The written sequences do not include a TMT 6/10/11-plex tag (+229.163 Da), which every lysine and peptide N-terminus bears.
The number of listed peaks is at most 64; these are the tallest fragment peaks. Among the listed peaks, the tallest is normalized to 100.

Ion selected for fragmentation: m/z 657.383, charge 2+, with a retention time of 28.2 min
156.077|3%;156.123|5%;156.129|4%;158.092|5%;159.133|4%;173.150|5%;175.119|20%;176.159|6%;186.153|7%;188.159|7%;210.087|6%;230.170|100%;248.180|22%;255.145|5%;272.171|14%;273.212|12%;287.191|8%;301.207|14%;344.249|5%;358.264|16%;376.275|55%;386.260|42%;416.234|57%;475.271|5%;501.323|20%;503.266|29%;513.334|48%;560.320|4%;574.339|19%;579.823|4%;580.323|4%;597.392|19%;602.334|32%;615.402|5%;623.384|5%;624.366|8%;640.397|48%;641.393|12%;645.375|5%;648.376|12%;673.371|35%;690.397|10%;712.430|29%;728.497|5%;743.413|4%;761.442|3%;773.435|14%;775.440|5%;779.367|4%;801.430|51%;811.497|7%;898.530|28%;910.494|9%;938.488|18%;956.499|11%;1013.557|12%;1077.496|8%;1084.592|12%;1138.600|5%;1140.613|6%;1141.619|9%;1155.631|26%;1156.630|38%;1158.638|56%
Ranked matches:
- ADSVAQHK, 0.99
Modifications: only the fixed ones; Molecular formula: C51[13C]8H98N14[15N]2O17; Calculated monoisotopic mass: 1312.7505 Da; Intensity explained: 57%; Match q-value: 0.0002; Protein match: NADH dehydrogenase (Ubiquinone) 13 kDa B subunit (ND-13B, Q9VTB4); Protein's organism: Drosophila melanogaster; Order taken from the database: none
Marked peaks: 230.17 tag ion, 273.21 a1, 301.21 b1, 358.26 y1-H2O, 376.28 y1, 416.23 b2, 475.27 a3, 503.27 b3, 513.33 y2, 574.34 a4, 602.33 b4, 623.38 y3-H2O, 624.37 y3-NH3, 641.39 y3, 645.38 a5, 648.38 parent-H2O++, 673.37 b5, 712.43 y4, 773.44 a6, 801.43 b6, 811.50 y5, 898.53 y6, 910.49 a7, 938.49 b7, 1013.56 y7

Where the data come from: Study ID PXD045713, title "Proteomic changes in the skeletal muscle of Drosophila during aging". Sample from Drosophila melanogaster. Experimental condition: run type: fraction series; strain: w1118; material: thorax (skeletal muscle), male; mixed conditions: age 1 week and 8 weeks; fraction: 12. The protease here was trypsin. MS2 spectra: HCD, acquired on Orbitrap Fusion.